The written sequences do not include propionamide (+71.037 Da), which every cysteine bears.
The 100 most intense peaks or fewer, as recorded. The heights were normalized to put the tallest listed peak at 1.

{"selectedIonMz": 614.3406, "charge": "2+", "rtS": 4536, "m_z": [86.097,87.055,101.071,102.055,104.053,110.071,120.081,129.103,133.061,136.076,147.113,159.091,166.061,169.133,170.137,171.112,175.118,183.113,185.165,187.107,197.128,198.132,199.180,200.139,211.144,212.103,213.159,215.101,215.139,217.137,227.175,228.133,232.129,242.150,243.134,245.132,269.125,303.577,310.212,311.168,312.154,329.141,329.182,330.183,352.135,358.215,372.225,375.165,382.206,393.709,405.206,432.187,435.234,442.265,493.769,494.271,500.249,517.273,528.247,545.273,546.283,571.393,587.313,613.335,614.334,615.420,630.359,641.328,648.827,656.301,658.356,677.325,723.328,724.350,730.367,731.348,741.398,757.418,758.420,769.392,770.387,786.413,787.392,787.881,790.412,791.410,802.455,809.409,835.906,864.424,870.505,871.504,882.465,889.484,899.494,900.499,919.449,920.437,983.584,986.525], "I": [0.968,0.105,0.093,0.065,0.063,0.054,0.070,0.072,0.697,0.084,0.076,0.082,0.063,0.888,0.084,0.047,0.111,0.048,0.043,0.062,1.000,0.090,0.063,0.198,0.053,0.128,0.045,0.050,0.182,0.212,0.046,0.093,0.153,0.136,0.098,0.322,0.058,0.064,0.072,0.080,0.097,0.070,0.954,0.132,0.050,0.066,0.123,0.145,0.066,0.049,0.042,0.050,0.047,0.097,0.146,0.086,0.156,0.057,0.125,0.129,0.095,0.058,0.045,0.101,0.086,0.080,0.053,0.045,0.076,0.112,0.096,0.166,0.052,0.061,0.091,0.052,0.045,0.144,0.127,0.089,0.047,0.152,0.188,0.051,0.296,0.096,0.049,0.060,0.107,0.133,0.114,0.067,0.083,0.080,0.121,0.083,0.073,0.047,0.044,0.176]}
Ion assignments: 133.061 [y1 +N]; 232.129 [y2 +V]; 329.182 [y3 +P]; 442.265 [y4 +I]; 171.112 [b2 +LG]; 382.206 [b4 +PN]; 545.273 [b5 +Y]; 658.356 [b6 +L]; 786.413 [b7 +Q]; 899.494 [b8 +I]; 215.101 [y2-NH3]; 312.154 [y3-NH3]; 528.247 [b5-NH3]; 641.328 [b6-NH3]; 769.392 [b7-NH3]; 882.465 [b8-NH3]; 517.273 [a5]; 630.359 [a6]; 758.420 [a7]; 871.504 [a8]; 269.125 [int. GPN]; 310.212 [int. IPV]; 375.165 [int. PNY]; 432.187 [int. GPNY]; 86.097 [Imm-L/I]; 87.055 [Imm-N]; 101.071 [Imm-Q]; 136.076 [Imm-Y]; 330.183 [y3 M+1]; 900.499 [b8 M+1]
Leading candidate: LGPNYLQIPVN
Match confidence: 0.99
Chemical formula: C57H90N14O16 | Precursor error: +0.6 ppm | Matched intensity: 38% | Bonds covered: 8 of 10 | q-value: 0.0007 | From protein: Catalase (CAT, P00432) | Protein positions: 366-376 | Species: Bos taurus | Precursor neutral mass: 1226.667 Da | Order taken from the database: L1-G2, P3-N4

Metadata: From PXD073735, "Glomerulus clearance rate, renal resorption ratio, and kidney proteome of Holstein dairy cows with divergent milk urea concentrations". Species sampled: Bos taurus. Sample details: strain: German Holstein; material: kidney cortex and medulla; medium: total mixed ration, 15% crude protein. Cleavage enzyme: trypsin. The peptides were measured on Q Exactive HF.